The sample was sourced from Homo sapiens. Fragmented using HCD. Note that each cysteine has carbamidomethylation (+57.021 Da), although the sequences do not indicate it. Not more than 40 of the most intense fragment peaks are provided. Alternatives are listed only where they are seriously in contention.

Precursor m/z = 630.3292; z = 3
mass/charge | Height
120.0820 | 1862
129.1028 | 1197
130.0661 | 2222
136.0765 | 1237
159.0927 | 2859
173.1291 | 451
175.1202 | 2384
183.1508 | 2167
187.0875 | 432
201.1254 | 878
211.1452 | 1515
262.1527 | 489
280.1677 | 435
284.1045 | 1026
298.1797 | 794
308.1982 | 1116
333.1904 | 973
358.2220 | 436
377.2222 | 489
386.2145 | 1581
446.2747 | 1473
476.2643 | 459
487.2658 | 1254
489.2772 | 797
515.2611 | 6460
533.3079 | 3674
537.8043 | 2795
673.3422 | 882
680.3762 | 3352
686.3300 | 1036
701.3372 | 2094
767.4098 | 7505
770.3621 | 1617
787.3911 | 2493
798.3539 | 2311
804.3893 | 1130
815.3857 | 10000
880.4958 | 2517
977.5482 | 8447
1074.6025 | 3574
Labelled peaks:
m/z 815.3857: b7
m/z 977.5482: y9
m/z 767.4098: y7
m/z 515.2611: b5
m/z 533.3079: y5
m/z 1074.6025: y10
m/z 680.3762: y6
m/z 159.0927: immonium W
m/z 537.8043: y10²⁺
m/z 880.4958: y8
m/z 787.3911: a7
m/z 175.1202: y1
m/z 798.3539: b7-NH3
m/z 183.1508: internal PL-CO
m/z 701.3372: b6
m/z 120.0820: immonium F
m/z 386.2145: b4
m/z 211.1452: internal PL
m/z 446.2747: y4
m/z 487.2658: a5
m/z 308.1982: internal PPL
m/z 333.1904: y3
m/z 673.3422: a6
m/z 201.1254: internal LS
m/z 489.2772: y9²⁺
m/z 298.1797: internal PLS
m/z 262.1527: y2
m/z 173.1291: internal LS-CO
m/z 358.2220: a4
m/z 280.1677: internal PLS-H2O
Candidates, best first:
1. RTGAEWNPPLSFSLASR | 0.99
Modified residues: none
Precursor error: +3.5 ppm
Intensity explained: 88%
Species: Homo sapiens
Residues the ladder does not order: R1-A4